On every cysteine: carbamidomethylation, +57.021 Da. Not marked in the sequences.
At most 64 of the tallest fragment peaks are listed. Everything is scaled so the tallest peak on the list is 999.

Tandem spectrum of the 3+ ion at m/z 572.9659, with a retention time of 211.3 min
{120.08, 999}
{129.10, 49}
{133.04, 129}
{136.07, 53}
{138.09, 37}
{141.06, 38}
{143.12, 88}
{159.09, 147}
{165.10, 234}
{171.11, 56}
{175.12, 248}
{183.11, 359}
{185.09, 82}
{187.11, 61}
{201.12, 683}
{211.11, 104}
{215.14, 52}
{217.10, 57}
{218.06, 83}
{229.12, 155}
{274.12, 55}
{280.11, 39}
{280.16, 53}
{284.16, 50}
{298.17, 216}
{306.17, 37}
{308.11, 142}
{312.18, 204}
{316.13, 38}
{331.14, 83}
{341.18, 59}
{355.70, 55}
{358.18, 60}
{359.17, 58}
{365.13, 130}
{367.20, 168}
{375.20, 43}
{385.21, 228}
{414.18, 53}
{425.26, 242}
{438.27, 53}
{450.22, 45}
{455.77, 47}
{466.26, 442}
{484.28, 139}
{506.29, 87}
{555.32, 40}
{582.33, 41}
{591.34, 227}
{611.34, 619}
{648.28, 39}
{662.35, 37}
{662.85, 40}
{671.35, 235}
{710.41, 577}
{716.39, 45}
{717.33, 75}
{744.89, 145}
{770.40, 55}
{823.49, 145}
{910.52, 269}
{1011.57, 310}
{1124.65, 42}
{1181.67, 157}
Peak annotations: y1 +R 175.12, y2 +H 312.18, y3 +L 425.26, y4 +W 611.34, y4++ 306.17, y5 +V 710.41, y5++ 355.70, y6 +I 823.49, y7 +S 910.52, y7++ 455.77, y8 +T 1011.57, y8++ 506.29, y9 +L 1124.65, y10 +G 1181.67, y10++ 591.34, y11++ +C 671.35, y12++ +F 744.89, b2 +EV 229.12, y10-H2O++ 582.33, y11-H2O++ 662.35, b2-H2O 211.11, b3-H2O 358.18, a2 201.12, int GL-CO 143.12, int GL 171.11, int LT 215.14, int CG 218.06, int FC-CO 280.11, int FC 308.11, int CGL 331.14, int FCG 365.13, F immonium 120.08, C(cam) immonium 133.04, W immonium 159.09, y11-H2O++ 13C 662.85
Proposed peptide: EVFCGLTSIVWLHR
Assignment confidence: secure
Competing matches: none
Modified residues: only the fixed ones; Molecular formula: C79H121N21O20S; Calculated mass: 1715.8817 Da; Explained intensity: 70%; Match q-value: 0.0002; Neutral mass: 1715.876 Da; Order not fixed by the main ion series: E1-V2

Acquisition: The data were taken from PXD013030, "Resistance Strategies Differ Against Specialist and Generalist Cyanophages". The sample: organism: Synechococcus; treatment: cyanophage infection. The digest was prepared with trypsin. Instrument: Q Exactive, HCD.